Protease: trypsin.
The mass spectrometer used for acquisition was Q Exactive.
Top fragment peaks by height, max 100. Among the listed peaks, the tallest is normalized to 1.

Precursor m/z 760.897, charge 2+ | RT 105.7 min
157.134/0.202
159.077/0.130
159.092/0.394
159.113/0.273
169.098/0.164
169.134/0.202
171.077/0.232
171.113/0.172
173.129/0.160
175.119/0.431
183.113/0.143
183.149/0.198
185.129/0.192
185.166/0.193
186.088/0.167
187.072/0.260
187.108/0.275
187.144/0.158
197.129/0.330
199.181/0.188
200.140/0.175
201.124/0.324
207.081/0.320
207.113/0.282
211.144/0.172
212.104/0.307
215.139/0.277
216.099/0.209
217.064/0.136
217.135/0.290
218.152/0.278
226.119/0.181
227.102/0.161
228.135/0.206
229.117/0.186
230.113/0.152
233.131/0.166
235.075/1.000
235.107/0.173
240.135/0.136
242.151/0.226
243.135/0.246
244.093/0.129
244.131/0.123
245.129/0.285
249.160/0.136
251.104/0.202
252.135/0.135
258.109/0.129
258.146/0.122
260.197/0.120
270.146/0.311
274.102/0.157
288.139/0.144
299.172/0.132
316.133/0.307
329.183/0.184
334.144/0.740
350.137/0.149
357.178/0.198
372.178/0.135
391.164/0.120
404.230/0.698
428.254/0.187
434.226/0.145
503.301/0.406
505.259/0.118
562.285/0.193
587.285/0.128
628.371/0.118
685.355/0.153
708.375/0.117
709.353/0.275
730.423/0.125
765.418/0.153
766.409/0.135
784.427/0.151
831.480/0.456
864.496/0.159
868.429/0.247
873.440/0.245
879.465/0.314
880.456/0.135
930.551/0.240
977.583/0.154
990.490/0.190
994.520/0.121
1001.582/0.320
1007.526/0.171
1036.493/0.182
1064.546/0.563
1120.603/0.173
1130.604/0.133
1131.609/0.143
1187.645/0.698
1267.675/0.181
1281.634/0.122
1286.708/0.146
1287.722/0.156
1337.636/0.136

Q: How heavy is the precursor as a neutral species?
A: Evaluating 2 × (m/z − 1.00728) gives 1519.779 Da.

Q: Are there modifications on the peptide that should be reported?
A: Yes. Modification entry: oxidation on M1.

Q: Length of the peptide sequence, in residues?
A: 14 residues long.

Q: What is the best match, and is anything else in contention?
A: M[Oxidation]SVAEGVTNLVWAK
Probability correct: 99%
Other candidates: -

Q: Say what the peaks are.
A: [(218.152, "y2"), (404.230, "y3"), (503.301, "y4"), (730.423, "y6"), (831.480, "y7"), (930.551, "y8"), (1187.645, "y11"), (1286.708, "y12"), (235.075, "b2"), (334.144, "b3"), (200.140, "y2-H2O"), (201.124, "y2-NH3"), (171.077, "b2-CH4SO"), (217.064, "b2-H2O"), (270.146, "b3-CH4SO"), (316.133, "b3-H2O"), (207.081, "a2"), (240.135, "int SVA-H2O"), (258.109, "int AEG"), (258.146, "int SVA"), (329.183, "int TNL"), (357.178, "int VAEG"), (428.254, "int VTNL"), (159.092, "immonium W"), (1287.722, "y12 13C")]